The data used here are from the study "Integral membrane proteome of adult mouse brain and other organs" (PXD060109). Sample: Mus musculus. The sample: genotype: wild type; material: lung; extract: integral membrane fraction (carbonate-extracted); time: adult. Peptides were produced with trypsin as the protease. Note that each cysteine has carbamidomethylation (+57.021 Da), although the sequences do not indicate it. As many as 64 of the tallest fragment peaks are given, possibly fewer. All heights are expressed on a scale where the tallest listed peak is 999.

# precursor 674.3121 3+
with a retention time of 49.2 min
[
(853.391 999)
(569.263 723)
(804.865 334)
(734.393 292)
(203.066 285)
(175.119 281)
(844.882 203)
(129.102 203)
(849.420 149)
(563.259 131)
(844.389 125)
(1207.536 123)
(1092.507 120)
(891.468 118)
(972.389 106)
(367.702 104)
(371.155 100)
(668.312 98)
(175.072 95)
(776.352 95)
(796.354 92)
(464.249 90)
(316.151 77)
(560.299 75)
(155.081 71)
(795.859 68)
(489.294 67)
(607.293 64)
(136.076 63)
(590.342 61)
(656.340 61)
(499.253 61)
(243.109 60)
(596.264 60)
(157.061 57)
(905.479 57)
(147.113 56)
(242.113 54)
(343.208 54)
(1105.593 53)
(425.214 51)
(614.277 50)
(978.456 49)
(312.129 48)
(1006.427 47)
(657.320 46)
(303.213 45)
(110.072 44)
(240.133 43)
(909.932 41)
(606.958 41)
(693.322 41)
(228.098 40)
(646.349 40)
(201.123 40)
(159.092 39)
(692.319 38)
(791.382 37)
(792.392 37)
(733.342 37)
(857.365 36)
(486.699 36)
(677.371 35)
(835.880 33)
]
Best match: SDLPGSEKDNEDGSTWKR
Confidence: very high
Alternatives: none found
Monoisotopic mass: 2019.9134 Da
Mass error: +0.5 ppm
Source protein: Na(+)/H(+) exchange regulatory cofactor NHE-RF2 (Nherf2, Q9JHL1)
Species: Mus musculus
Peak labels:
155.081 int(PG)
159.092 W immonium
175.072 a2
175.119 y1
203.066 b2
242.113 int(PGS)
303.213 y2
316.151 b3
367.702 y6++
371.155 int(PGSE)
425.214 y7++
489.294 y3
499.253 int(PGSEK)
569.263 y15+++
590.342 y4
606.958 y16+++
607.293 y16+++ iso1
614.277 int(PGSEKD)
668.312 y11++
677.371 y5
734.393 y6
776.352 y13++
795.859 y14-H2O++
796.354 y14-NH3++
804.865 y14++
844.389 y15-H2O++
844.882 y15-NH3++
849.420 y7
853.391 y15++
909.932 y16++
978.456 y8
1092.507 y9
1207.536 y10